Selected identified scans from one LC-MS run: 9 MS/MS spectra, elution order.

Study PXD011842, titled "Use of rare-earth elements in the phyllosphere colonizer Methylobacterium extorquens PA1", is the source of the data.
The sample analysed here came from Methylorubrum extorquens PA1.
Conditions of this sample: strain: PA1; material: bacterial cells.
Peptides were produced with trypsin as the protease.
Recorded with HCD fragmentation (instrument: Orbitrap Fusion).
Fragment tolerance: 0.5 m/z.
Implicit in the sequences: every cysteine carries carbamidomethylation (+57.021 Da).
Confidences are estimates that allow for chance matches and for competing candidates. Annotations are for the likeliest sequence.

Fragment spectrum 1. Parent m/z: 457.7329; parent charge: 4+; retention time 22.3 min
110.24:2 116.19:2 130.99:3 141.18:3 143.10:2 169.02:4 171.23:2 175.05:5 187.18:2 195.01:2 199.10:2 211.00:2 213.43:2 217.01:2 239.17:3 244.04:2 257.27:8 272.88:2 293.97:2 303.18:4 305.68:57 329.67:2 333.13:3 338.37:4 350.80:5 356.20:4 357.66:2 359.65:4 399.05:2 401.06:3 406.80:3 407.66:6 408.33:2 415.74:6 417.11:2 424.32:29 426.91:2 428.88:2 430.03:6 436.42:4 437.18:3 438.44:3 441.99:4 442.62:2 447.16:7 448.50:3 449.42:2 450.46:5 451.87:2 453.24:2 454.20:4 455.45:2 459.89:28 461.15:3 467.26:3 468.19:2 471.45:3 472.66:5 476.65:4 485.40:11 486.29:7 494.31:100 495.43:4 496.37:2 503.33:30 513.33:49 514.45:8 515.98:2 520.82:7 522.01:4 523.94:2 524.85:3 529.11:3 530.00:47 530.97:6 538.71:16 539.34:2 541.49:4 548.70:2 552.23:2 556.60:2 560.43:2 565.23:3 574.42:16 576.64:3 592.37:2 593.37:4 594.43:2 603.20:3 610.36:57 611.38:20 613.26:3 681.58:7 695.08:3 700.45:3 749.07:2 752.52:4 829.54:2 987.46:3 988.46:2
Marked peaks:
y1 +R 175.05
y2 +Q 303.18
y4 +PL 513.33
y5 +P 610.36
y5 2+ 305.68
y7 +AA 752.52
b2 +HT 239.17
b4 +HA 447.16
b8 2+ 424.32
b9 2+ +A 459.89
b10 2+ +S 503.33
b11 2+ +A 538.71
b12 2+ +A 574.42
y5-H2O 592.37
y5-NH3 593.37
b6-H2O 613.26
b10-H2O 987.46
b10-H2O 2+ 494.31
y4 isotope 514.45
y5-NH3 isotope 594.43
y5 isotope 611.38
b10-H2O isotope 988.46
Likeliest peptide: HTHAPSTDASAAAPPLQR
Confidence in the match: near certain, 99%
Lower-ranked matches: none found
Calculated mass: 1826.9024 Da; Mass error: +0.1 ppm; Observed mass: 1826.902 Da; Residues whose order the peaks leave open: H1-T2, H3-A4, P5-D8, P15-L16

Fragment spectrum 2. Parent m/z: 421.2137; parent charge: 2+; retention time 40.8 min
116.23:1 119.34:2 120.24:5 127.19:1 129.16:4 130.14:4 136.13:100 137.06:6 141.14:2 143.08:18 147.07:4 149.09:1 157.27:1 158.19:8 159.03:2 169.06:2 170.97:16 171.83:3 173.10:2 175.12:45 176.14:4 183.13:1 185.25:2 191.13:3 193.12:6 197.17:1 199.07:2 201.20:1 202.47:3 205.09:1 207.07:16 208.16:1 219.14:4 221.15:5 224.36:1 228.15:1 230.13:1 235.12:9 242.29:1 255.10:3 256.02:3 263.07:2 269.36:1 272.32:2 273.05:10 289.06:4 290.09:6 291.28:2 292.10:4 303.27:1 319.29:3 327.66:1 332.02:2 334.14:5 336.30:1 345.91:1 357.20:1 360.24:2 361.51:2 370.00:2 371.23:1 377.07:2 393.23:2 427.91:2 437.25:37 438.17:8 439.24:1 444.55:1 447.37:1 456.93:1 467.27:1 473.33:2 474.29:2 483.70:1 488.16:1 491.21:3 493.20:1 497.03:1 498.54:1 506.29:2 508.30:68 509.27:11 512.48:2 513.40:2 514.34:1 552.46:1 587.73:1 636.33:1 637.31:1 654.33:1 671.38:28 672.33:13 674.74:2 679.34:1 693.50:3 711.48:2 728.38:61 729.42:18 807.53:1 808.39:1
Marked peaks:
y1 +R 175.12
y2 +D 290.09
y3 +F 437.25
y4 +A 508.30
y5 +Y 671.38
y6 +G 728.38
b2 +LG 170.97
b3 +Y 334.14
y1-NH3 158.19
y2-NH3 273.05
y4-NH3 491.21
a2 143.08
immonium F 120.24
immonium Y 136.13
y3 isotope 438.17
y4 isotope 509.27
y5 isotope 672.33
y6 isotope 729.42
Likeliest peptide: LGYAFDR
Confidence in the match: near certain, 99%
Lower-ranked matches: none found
Calculated mass: 840.4130 Da; Mass error: -0.2 ppm; Observed mass: 840.413 Da; Residues whose order the peaks leave open: none

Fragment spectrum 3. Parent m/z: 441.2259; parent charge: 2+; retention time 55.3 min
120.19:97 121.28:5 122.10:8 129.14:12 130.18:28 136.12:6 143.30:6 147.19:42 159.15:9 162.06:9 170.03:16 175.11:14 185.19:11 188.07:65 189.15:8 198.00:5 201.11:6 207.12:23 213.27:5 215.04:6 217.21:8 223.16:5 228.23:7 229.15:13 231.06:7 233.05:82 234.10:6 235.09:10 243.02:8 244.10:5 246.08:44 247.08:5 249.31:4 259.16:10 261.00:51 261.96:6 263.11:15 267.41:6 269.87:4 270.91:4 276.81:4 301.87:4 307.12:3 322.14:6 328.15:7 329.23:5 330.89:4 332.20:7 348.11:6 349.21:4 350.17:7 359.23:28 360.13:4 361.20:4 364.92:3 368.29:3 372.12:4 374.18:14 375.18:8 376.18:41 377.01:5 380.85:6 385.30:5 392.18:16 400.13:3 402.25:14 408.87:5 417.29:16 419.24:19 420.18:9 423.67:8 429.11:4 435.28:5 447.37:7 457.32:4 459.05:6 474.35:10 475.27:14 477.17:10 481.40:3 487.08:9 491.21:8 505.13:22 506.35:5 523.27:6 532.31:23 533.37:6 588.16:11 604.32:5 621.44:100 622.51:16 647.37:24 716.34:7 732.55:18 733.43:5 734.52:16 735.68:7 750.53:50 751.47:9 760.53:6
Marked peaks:
y1 +K 147.19
y2 +V 246.08
y3 +I 359.23
y4 +D 474.35
y5 +F 621.44
y6 +E 750.53
y6 2+ 376.18
b2 +ME 261.00
b4 +FD 523.27
y1-H2O 129.14
y1-NH3 130.18
y2-H2O 228.23
y4-NH3 457.32
b2-H2O 243.02
b4-H2O 505.13
a2 233.05
immonium F 120.19
y3 isotope 360.13
y5 isotope 622.51
y6 isotope 751.47
Likeliest peptide: MEFDIVK
Confidence in the match: near certain, 99%
Lower-ranked matches: none found
Calculated mass: 880.4364 Da; Mass error: +0.9 ppm; Observed mass: 880.437 Da; Residues whose order the peaks leave open: none

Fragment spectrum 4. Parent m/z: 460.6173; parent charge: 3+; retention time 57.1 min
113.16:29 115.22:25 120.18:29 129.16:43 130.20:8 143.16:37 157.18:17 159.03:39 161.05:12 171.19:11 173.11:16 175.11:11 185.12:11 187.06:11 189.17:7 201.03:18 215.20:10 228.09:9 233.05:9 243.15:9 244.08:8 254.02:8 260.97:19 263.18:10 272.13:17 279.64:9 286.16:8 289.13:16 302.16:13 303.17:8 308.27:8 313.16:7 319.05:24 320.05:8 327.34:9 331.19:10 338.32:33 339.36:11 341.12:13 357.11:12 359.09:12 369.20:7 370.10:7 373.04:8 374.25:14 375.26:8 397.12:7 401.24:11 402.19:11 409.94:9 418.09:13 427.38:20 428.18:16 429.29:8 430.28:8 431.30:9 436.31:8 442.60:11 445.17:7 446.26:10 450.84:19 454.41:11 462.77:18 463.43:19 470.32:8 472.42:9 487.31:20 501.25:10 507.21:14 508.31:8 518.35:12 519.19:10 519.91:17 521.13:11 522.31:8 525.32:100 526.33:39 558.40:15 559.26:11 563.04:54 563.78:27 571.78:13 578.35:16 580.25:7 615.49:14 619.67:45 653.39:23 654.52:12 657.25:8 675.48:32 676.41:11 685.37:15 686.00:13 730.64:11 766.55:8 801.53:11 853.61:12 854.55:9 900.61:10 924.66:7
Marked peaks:
y1 +R 175.11
y3 +VG 331.19
y5 +PP 525.32
y6 +K 653.39
y7 +L 766.55
y8 +S 853.61
y8 2+ 427.38
y9 +A 924.66
y9 2+ 462.77
y11 2+ +SL 563.04
y12 2+ +L 619.67
b2 +AA 143.16
y3-H2O 313.16
a3 228.09
y5 isotope 526.33
y6 isotope 654.52
Likeliest peptide: AALSLASLKPPVGR
Confidence in the match: near certain, 99%
Lower-ranked matches: none found
Calculated mass: 1378.8296 Da; Mass error: +0.3 ppm; Organism: Methylorubrum extorquens; Observed mass: 1378.830 Da; Residues whose order the peaks leave open: S4-L5, V12-G13

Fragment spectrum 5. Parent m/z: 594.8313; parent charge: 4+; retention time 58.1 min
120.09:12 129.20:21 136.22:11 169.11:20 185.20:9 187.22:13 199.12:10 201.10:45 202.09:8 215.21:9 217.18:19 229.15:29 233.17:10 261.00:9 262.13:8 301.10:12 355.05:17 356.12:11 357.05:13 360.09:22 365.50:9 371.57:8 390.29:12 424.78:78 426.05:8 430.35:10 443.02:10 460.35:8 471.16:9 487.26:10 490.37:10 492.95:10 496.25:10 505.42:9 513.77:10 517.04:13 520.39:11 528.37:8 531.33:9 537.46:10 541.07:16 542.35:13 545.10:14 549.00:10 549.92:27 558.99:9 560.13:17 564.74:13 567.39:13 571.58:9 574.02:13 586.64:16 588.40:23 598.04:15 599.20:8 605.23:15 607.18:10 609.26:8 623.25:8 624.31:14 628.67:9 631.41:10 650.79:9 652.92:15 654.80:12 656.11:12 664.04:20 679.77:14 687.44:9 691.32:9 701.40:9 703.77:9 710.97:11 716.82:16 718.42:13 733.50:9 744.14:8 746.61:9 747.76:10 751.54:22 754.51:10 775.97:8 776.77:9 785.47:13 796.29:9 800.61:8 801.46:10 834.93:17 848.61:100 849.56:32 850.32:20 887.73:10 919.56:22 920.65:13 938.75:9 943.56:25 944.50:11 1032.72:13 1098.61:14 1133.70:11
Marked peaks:
y2 +DK 262.13
y3 +K 390.29
y5 +VV 588.40
y6 +Y 751.54
y7 +P 848.61
y7 2+ 424.78
y8 +A 919.56
y9 +I 1032.72
y10 +T 1133.70
y14 2+ 746.61
y15 2+ +V 796.29
b2 +VE 229.15
y6-H2O 733.50
a2 201.10
immonium Y 136.22
y7 isotope 849.56
y8 isotope 920.65
Likeliest peptide: VENSDIKVGSTLTIAPYVVKDK
Confidence in the match: near certain, 99%
Lower-ranked matches: none found
Calculated mass: 2375.2948 Da; Mass error: +0.5 ppm; Observed mass: 2375.296 Da; Residues whose order the peaks leave open: V1-E2, N3-K7, G9-L12, D21-K22

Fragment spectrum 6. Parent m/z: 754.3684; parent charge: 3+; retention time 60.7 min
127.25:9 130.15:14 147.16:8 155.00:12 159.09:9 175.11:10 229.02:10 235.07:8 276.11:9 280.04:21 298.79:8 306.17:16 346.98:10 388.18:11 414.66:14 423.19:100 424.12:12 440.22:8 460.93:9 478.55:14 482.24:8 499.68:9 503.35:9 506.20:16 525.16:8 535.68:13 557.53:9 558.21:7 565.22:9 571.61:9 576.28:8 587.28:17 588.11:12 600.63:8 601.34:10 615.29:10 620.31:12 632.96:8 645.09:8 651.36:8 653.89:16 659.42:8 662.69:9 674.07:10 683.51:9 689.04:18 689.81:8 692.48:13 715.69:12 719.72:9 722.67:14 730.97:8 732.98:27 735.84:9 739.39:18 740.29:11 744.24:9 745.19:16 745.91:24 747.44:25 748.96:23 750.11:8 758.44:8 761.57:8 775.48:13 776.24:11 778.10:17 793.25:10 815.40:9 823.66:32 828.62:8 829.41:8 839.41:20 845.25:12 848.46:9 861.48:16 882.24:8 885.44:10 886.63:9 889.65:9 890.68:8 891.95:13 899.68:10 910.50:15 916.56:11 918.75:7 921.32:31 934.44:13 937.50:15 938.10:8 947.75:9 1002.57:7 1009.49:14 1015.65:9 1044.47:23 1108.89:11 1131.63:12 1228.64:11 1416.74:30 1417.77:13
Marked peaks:
y1 +R 175.11
y4 +AAA 388.18
y5 +D 503.35
y6 +R 659.42
y7 +W 845.25
y7 2+ 423.19
y12 2+ 689.04
y15 2+ +PGD 823.66
b3 +MNT 346.98
b8 885.44
b11 2+ +AML 600.63
b12 2+ +T 651.36
b13 +D 1416.74
b16 2+ +WRD 937.50
b2-NH3 or y2-NH3 229.02
y9-NH3 or b19 2+ 1044.47
immonium W 159.09
b13 isotope 1417.77
Likeliest peptide: MNTLRPGDAMLTDWRDAAAR
Confidence in the match: near certain, 99%
Lower-ranked matches: none found
Calculated mass: 2260.0841 Da; Mass error: -0.3 ppm; Observed mass: 2260.083 Da; Residues whose order the peaks leave open: M1-T3, L4-R5, P6-D8, A9-L11

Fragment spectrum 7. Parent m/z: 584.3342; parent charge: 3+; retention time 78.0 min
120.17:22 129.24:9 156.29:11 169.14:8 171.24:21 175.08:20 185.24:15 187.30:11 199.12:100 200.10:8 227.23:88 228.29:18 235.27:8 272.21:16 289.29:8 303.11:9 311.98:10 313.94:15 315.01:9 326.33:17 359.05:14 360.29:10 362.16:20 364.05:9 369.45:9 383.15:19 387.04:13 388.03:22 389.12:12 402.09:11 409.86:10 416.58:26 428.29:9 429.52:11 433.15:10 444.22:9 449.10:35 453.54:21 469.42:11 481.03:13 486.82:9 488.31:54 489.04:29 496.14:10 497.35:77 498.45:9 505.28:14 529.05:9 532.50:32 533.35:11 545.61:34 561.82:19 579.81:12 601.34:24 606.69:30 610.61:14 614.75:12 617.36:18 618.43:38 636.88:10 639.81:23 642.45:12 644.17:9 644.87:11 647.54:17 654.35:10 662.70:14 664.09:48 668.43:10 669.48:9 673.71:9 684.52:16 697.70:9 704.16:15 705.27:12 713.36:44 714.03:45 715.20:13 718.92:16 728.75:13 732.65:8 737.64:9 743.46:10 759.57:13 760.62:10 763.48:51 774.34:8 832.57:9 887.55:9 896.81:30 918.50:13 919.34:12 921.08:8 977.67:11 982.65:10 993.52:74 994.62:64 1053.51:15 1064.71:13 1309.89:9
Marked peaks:
y3 +QLR 416.58
y4 +E 545.61
y6 +TL 759.57
y7 +H 896.81
y7 2+ 449.10
y8 +P 993.52
y9 +A 1064.71
y10 2+ +F 606.69
y11 2+ +D 664.09
y12 2+ +V 713.36
b2 +LL 227.23
b13 2+ 732.65
immonium F 120.17
Likeliest peptide: LLVVDFAPHTLEQLR
Confidence in the match: near certain, 99%
Lower-ranked matches: none found
Calculated mass: 1749.9778 Da; Mass error: +1.7 ppm; Observed mass: 1749.981 Da; Residues whose order the peaks leave open: T10-L11, L14-R15

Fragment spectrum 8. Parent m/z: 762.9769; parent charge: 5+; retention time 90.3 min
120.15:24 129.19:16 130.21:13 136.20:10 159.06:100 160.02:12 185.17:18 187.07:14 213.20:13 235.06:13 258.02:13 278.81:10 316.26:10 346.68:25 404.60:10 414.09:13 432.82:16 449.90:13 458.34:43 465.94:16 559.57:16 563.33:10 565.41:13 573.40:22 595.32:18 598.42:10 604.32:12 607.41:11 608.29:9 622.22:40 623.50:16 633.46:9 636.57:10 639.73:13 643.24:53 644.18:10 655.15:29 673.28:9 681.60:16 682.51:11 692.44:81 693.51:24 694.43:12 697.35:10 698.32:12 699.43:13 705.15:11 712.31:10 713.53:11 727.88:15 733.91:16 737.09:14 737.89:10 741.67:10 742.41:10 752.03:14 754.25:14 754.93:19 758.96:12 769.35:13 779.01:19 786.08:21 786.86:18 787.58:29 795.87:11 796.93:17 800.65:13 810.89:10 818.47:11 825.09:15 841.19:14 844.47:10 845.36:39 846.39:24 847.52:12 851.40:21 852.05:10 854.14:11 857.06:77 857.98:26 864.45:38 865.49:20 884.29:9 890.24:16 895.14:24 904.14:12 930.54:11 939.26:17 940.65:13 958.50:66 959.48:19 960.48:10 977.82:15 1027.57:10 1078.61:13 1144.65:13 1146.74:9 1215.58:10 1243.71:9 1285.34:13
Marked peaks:
y4 458.34
y5 +H 595.32
y6 +P 692.44
y8 +TA 864.45
y10 +TL 1078.61
y23 3+ 857.06
b7 698.32
b8 +F 845.36
b9 +I 958.50
b11 2+ +WV 622.22
a11 1215.58
immonium F 120.15
immonium Y 136.20
y6 isotope 693.51
b8 isotope 846.39
y8 isotope 865.49
b9 isotope 959.48
Likeliest peptide: TGHDTADFIWVPDYDDLRGPNVFTTLTAPHPVSR
Confidence in the match: near certain, 99%
Lower-ranked matches: none found
Calculated mass: 3809.8438 Da; Mass error: +1.1 ppm; Observed mass: 3809.848 Da; Residues whose order the peaks leave open: T1-D7, W10-V11, P12-T24, T25-L26, T27-A28, P31-R34

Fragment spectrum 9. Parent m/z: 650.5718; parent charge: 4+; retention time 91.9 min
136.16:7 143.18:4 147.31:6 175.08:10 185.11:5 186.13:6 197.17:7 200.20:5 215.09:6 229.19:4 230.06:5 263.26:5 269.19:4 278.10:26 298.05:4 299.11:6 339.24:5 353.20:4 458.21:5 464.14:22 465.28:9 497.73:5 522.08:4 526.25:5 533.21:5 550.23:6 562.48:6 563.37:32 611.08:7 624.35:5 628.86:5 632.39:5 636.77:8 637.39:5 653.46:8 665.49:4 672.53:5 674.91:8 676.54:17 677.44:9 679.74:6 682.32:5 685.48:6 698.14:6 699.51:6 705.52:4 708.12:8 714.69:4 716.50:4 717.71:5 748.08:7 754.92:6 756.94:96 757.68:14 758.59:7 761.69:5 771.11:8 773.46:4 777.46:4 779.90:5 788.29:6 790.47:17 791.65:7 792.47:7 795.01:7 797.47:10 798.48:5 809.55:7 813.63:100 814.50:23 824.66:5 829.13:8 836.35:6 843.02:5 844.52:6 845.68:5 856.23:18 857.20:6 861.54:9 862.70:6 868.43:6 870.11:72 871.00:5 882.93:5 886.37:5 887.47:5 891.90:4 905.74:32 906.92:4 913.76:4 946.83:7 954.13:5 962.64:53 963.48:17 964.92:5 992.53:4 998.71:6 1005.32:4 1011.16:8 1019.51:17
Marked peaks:
y4 464.14
y5 +V 563.37
y6 +L 676.54
y7 +N 790.47
y8 +A 861.54
b5 682.32
b6 +D 797.47
b11 2+ 756.94
b12 2+ +L 813.63
b13 2+ +I 870.11
b14 2+ +A 905.74
b15 2+ +N 962.64
y2 or b4 2+ 278.10
y4 isotope 465.28
y6 isotope 677.44
y7 isotope 791.65
b6 isotope 798.48
y8 isotope 862.70
Likeliest peptide: YRSFQDWEREDLIANLVADMK
Confidence in the match: near certain, 99%
Lower-ranked matches: none found
Calculated mass: 2598.2537 Da; Mass error: +1.7 ppm; Organism: Methylorubrum extorquens; Observed mass: 2598.258 Da; Residues whose order the peaks leave open: Y1-Q5, W7-D11, A18-K21